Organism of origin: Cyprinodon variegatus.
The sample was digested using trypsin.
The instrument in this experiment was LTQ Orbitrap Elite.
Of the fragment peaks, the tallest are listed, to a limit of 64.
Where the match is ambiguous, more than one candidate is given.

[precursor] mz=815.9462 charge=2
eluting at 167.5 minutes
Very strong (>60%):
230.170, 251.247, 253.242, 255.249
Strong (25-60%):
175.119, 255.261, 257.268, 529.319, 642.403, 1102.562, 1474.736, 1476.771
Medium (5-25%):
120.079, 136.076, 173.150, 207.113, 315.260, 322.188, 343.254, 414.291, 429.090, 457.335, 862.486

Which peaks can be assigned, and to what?
y(1) (175.12), y(2) (322.19), y(9) (1102.56), b(1) (343.25), b(2) (414.29), b(3) (529.32), b(4) (642.40), b(6) (862.49), a(1) (315.26), imm F (120.08), imm Y (136.08), whole tag (230.17)

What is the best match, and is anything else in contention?
(tmt)-LADIYGNVFSFR - 99%